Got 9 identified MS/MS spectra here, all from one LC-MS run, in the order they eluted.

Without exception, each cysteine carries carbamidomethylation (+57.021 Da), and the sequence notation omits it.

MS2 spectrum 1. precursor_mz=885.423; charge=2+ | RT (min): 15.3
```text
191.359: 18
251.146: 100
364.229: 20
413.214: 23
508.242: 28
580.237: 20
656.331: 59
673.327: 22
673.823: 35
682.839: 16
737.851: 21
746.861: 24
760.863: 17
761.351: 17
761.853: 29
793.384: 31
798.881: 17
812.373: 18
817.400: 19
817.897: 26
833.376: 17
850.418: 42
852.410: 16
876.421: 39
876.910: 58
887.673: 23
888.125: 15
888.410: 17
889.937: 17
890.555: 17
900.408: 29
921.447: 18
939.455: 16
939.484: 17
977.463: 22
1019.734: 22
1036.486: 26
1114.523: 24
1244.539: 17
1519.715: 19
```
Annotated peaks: b2 at 251.146, b3 at 364.229, y4 at 508.242, b5 at 656.331, b11-H2O²⁺ at 673.327, b11-NH3²⁺ at 673.823, b12-H2O²⁺ at 737.851, b12²⁺ at 746.861, b6 at 793.384, b13²⁺ at 812.373, precursor-H2O²⁺ at 876.421, precursor-NH3²⁺ at 876.910, b7 at 921.447, y8 at 977.463, y9 at 1114.523, y12 at 1519.715
Peptide candidates:
1. HLLYEHQNNLTEMK	99%

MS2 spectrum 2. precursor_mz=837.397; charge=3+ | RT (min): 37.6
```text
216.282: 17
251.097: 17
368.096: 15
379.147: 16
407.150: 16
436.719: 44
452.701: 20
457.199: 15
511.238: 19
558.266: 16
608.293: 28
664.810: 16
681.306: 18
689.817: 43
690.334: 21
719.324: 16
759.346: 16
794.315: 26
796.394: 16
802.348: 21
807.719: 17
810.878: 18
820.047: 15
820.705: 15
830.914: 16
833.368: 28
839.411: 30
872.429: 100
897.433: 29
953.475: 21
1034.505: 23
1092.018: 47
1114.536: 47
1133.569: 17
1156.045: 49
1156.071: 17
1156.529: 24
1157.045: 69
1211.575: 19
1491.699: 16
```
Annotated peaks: QDY internal at 407.150, y7²⁺ at 436.719, y10²⁺ at 608.293, y11-NH3²⁺ at 681.306, y11²⁺ at 689.817, b6 at 719.324, y14-NH3²⁺ at 830.914, b7 at 833.368, y14²⁺ at 839.411, y7 at 872.429, y17²⁺ at 1034.505, y18²⁺ at 1092.018, y9 at 1114.536, y19²⁺ at 1156.045, y20-NH3²⁺ at 1211.575, y12 at 1491.699
Peptide candidates:
1. AQQDYLNSVIYTNQPTAQYHR	90%

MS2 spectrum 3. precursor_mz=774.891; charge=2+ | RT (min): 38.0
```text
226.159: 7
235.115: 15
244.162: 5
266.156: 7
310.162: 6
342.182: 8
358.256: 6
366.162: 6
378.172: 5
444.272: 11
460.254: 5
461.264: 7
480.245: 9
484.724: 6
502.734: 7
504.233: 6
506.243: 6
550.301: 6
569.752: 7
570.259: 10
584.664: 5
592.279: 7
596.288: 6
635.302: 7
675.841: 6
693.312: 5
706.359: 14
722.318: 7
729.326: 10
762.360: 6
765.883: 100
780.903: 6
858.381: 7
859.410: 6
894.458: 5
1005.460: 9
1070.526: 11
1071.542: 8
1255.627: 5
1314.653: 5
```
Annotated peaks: b2 at 235.115, y2 at 244.162, y4 at 444.272, y12²⁺ at 706.359, b6 at 729.326, precursor-H2O²⁺ at 765.883, b7-H2O at 858.381, y9 at 1070.526, y11 at 1314.653
Peptide candidates:
1. HPMLYSFQTSLPK	99%

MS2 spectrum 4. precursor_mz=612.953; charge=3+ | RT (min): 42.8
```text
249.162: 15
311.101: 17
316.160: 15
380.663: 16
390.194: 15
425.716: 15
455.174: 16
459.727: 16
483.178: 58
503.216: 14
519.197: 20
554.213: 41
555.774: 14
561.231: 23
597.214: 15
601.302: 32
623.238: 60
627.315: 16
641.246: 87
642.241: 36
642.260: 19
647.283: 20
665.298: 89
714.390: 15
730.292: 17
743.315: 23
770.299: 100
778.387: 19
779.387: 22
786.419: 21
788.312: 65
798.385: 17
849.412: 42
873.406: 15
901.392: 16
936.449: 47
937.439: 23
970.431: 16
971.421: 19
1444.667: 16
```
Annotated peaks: YM[Oxidation] internal at 311.101, y8-H2O²⁺ at 459.727, b4 at 483.178, YM[Oxidation]HA internal at 519.197, b5 at 554.213, y5-CH4SO at 601.302, b6-H2O at 623.238, b6 at 641.246, y5 at 665.298, y6-CH4SO at 714.390, b7-H2O at 770.299, y6 at 778.387, b7 at 788.312, y7 at 849.412, b8 at 901.392, y8 at 936.449
Peptide candidates:
1. DTHEASFLSALYM[Oxidation]HAK	99%

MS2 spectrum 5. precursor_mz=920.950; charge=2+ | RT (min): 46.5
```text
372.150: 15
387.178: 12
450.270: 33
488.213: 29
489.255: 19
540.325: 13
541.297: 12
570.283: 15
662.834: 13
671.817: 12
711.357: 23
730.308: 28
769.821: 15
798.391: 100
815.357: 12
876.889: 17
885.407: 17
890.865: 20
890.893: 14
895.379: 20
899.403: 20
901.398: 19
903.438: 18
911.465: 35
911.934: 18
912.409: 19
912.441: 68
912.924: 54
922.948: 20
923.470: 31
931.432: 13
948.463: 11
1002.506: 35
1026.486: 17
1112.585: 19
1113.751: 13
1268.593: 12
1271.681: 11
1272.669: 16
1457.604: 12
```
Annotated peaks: y4 at 450.270, b4 at 488.213, y7 at 711.357, b6 at 730.308, y8 at 798.391, y9 at 911.465, precursor-H2O²⁺ at 911.934, b8-H2O at 912.409, precursor-NH3²⁺ at 912.441, b9-NH3 at 1026.486
Peptide candidates:
1. MLENQNSLLSSSSGVFK	90%

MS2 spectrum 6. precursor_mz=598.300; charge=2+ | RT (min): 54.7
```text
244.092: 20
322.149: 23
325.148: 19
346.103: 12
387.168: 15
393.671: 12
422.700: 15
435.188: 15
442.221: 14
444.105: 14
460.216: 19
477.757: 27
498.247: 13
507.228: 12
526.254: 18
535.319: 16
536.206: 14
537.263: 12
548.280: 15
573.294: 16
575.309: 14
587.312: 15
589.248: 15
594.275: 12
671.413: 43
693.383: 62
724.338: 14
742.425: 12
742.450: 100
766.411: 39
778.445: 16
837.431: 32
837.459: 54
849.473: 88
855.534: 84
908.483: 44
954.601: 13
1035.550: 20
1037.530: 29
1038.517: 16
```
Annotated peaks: y6 at 766.411, y7 at 837.459, y8 at 908.483, y9 at 1037.530
Peptide candidates:
1. SAEAAFDMLLK	90%

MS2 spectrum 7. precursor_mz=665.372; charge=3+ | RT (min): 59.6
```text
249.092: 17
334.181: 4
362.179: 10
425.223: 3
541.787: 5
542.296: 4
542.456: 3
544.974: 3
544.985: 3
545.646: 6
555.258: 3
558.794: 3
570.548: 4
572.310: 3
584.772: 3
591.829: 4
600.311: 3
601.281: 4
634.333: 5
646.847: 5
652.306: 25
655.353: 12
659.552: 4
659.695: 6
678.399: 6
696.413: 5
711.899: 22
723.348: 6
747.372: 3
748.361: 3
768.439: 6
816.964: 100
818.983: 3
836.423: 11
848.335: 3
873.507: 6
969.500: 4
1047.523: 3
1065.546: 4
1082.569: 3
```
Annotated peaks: b2 at 249.092, a3 at 334.181, b3 at 362.179, y9²⁺ at 541.787, b5 at 572.310, y11-NH3²⁺ at 646.847, y11²⁺ at 655.353, precursor-NH3³⁺ at 659.695, y6-NH3 at 678.399, y12²⁺ at 711.899, y13²⁺ at 768.439, y14²⁺ at 816.964, y15²⁺ at 873.507, y8 at 969.500, y9-NH3 at 1065.546, y9 at 1082.569
Peptide candidates:
1. [Gln->pyro-Glu]-QHIPLIQVICNPGLRPR	90%

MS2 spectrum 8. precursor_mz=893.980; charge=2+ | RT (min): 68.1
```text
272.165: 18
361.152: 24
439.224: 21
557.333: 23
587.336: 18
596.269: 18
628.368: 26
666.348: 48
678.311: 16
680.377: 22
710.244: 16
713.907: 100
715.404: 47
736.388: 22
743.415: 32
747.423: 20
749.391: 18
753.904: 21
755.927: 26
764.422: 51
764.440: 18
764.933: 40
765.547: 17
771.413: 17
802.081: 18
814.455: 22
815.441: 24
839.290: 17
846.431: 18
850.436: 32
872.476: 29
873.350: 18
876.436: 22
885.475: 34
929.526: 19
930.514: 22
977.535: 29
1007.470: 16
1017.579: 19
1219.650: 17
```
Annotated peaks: y2 at 272.165, b3 at 361.152, y5 at 557.333, y6 at 628.368, y14²⁺ at 713.907, y7 at 715.404, y15-NH3²⁺ at 755.927, y15²⁺ at 764.440, b7 at 771.413, precursor-NH3²⁺ at 885.475, y9 at 929.526
Peptide candidates:
1. MQTPISLSTLSAIATPR	90%

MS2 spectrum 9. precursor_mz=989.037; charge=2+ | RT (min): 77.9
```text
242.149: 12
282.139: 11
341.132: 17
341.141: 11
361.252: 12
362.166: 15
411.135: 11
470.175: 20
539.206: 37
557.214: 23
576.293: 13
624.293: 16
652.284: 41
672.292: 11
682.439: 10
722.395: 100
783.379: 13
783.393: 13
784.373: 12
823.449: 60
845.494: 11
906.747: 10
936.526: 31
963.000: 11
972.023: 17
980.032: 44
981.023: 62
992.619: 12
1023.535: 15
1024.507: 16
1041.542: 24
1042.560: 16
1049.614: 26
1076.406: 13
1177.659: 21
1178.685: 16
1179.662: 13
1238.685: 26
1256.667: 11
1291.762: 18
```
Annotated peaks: b3-NH3 at 341.141, PTY internal at 362.166, b4-NH3 at 470.175, b5-NH3 at 557.214, PTYIT internal at 576.293, y6 at 722.395, b7-NH3 at 783.393, y7 at 823.449, y8 at 936.526, precursor-H2O²⁺ at 980.032, b9-H2O at 1023.535, b9-NH3 at 1024.507, b9 at 1041.542, y9 at 1049.614, y10 at 1177.659
Peptide candidates:
1. QQTESLLQLLTPTYITK	90%

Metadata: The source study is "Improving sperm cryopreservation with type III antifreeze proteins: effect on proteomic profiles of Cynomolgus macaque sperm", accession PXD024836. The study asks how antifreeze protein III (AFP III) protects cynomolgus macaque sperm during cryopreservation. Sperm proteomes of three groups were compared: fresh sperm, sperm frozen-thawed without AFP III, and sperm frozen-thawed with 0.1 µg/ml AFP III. The sample: organism: Macaca fascicularis; material: sperm. Proteolysis was carried out with trypsin. The mass spectrometer used for acquisition was timsTOF Pro.